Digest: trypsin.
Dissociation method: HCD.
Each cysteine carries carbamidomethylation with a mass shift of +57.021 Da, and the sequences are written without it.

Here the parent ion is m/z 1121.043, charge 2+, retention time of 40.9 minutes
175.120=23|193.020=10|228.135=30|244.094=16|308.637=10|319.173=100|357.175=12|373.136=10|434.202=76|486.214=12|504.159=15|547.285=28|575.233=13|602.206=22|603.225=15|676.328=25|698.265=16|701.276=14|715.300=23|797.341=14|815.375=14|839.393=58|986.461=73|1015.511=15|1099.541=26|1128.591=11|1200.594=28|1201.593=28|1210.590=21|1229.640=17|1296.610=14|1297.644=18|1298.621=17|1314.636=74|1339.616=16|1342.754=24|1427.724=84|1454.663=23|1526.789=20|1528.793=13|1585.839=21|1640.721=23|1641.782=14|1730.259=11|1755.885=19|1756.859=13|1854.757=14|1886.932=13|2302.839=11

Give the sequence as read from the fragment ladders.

Since the precursor at m/z 1121.043 has charge 2+, its neutral mass is 2240.071 Da.

y ladder from the C-terminus, baseline water + proton = 19.018:
y1 175.120: +156.102 = R
y3 319.173: +144.053 = a gap that could be G + S
y4 434.202: +115.029 = a mass that would fit D
y5 547.285: +113.083 = L/I
y6 676.328: +129.043 = E
y7 839.393: +163.065 = Y
y8 986.461: +147.068 = F
y9 1099.541: +113.080 = L/I
y10 1200.594: +101.053 = T
y11 1314.636: +114.042 = N
y12 1427.724: +113.088 = L/I
y13 1526.789: +99.065 = V
Whole peptide (MH+) minus the last y ion: 714.29 = unidentified residues

b series (read from the N-terminus; start 1.007, a proton):
b2 228.135: +227.128 = a gap that could be A + R, or L/I + N, or Q + V
b3 357.175: +129.040 = E

Across the two ladders, b 357.175 to the complement of y 1526.789: 358.12 = unidentified residues

These steps get as far as [227.128]E[358.12]VLNTLFYEL[115.029][144.053]R, leaving the gaps open. Mass does not tell L from I, so L stands for either.

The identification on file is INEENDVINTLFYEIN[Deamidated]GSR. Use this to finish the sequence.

227.128 = IN (calculated 227.127)
358.12 = END (calculated 358.112)
115.029 = N[Deamidated] (calculated 115.027)
144.053 = GS (calculated 144.053)
Total: 2240.060 Da calculated, 2240.071 Da from the precursor.

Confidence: high
Fragment ions: y1 = 175.120 | y3 = 319.173 | y4 = 434.202 | y5 = 547.285 | y6 = 676.328 | y7 = 839.393 | y8 = 986.461 | y9 = 1099.541 | y10 = 1200.594 | y11 = 1314.636 | y12 = 1427.724 | y13 = 1526.789 | b2 = 228.135 | b3 = 357.175 | b6-NH3 = 698.265 | b7-NH3 = 797.341 | int(NE) = 244.094 | int(NEE) = 373.136 | y10 13C = 1201.593